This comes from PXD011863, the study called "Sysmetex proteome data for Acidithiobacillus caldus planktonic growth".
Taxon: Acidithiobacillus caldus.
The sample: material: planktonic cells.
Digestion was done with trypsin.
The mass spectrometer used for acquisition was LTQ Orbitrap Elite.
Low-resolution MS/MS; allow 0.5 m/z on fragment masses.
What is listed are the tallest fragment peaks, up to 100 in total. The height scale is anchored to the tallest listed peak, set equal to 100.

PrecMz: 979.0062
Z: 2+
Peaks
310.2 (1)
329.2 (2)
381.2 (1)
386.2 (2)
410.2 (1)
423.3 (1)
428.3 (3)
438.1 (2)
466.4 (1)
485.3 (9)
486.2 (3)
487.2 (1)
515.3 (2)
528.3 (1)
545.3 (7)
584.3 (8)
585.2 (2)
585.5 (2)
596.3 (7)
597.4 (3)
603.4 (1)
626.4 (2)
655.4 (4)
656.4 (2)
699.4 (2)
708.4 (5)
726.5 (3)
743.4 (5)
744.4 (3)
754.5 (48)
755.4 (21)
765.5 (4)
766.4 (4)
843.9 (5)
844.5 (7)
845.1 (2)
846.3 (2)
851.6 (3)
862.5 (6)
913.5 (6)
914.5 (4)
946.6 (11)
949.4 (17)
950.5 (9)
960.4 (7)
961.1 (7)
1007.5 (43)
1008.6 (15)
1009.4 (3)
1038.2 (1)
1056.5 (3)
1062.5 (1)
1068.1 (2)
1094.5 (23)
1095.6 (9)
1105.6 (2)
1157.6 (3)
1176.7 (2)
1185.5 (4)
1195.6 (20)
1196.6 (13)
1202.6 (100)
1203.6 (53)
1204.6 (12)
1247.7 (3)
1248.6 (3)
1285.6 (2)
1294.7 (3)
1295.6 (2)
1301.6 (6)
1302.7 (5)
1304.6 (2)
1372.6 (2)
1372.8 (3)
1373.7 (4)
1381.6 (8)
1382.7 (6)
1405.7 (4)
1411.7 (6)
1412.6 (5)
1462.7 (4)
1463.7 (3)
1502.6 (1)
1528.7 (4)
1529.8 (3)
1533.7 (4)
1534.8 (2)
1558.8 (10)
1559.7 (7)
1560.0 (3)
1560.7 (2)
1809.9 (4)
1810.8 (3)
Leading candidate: no reliable match
Neutral mass: 1955.998 Da